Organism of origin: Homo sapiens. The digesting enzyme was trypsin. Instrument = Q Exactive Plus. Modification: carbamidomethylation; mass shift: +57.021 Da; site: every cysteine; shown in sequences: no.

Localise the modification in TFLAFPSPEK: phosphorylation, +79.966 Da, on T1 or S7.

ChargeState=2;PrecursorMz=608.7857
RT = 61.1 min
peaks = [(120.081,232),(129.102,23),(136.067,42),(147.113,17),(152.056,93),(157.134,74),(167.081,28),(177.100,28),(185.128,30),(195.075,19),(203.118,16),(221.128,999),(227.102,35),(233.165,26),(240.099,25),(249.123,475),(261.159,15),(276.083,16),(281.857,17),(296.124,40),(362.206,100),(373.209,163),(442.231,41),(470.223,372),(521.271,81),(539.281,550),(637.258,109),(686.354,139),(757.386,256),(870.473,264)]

Judged by b2 at 249.123, b3 at 362.206 and y5 at 637.258, the fit is to S7 and not to T1. The modification is placed on S7, which gives TFLAFPS(ph)PEK.

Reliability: very high, 99%
Marked peaks:
120.081 F immonium
129.102 y1-H2O
147.113 y1
157.134 int(LA-CO)
185.128 int(LA)
221.128 a2
227.102 int(PE)
233.165 int(FL-CO)
249.123 b2
261.159 int(FL)
362.206 b3
373.209 y3
442.231 y4-H3PO4
539.281 y5-H3PO4
637.258 y5
686.354 y6-H3PO4
757.386 y7-H3PO4
870.473 y8-H3PO4